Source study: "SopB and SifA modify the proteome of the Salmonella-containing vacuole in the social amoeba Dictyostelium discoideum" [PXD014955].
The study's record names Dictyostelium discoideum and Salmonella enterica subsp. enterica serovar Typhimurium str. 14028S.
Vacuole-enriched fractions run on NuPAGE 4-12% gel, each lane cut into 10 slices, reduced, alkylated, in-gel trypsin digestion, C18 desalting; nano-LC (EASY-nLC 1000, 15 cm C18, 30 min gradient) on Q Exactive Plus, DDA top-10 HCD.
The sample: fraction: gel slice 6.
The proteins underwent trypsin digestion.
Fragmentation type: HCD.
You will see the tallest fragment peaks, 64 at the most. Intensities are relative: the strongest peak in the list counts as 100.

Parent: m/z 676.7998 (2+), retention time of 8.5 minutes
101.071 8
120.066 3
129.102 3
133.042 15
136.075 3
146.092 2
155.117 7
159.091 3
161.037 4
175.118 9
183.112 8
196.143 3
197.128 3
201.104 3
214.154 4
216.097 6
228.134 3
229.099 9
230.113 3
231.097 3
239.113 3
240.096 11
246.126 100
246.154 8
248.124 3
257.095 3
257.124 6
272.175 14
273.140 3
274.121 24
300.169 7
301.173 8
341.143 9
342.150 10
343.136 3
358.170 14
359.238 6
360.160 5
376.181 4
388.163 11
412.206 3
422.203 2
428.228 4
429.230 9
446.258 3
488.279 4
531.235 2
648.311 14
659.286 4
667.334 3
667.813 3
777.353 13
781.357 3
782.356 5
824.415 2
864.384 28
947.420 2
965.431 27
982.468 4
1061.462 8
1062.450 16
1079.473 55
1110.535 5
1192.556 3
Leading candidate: C[Carbamidomethyl]LNTSEC[Carbamidomethyl]EIAR (99%)
Formula: C52H89N17O21S2
Explained intensity: 61%
Bond coverage: 10 of 10
Protein: Coronin-A (corA, P27133)
Protein positions: 320-330
Order not shown by the fragments: none
Annotation:
101.071 8 ?
120.066 3 ?
129.102 3 ?
133.042 15 a1
136.075 3 ?
146.092 2 ?
155.117 7 ?
159.091 3 ?
161.037 4 ?
175.118 9 y1
183.112 8 ?
196.143 3 ?
197.128 3 ?
201.104 3 ?
214.154 4 ?
216.097 6 internal NT
228.134 3 internal LN
229.099 9 ?
230.113 3 ?
231.097 3 ?
239.113 3 ?
240.096 11 ?
246.126 100 a2
246.154 8 y2
248.124 3 ?
257.095 3 ?
257.124 6 ?
272.175 14 ?
273.140 3 ?
274.121 24 b2
300.169 7 ?
301.173 8 ?
341.143 9 ?
342.150 10 ?
343.136 3 ?
358.170 14 ?
359.238 6 y3
360.160 5 ?
376.181 4 ?
388.163 11 b3
412.206 3 ?
422.203 2 ?
428.228 4 ?
429.230 9 ?
446.258 3 ?
488.279 4 y4
531.235 2 y9-H2O++
648.311 14 y5
659.286 4 ?
667.334 3 ?
667.813 3 ?
777.353 13 y6
781.357 3 ?
782.356 5 ?
824.415 2 ?
864.384 28 y7
947.420 2 y8-H2O
965.431 27 y8
982.468 4 ?
1061.462 8 y9-H2O
1062.450 16 y9-NH3
1079.473 55 y9
1110.535 5 ?
1192.556 3 y10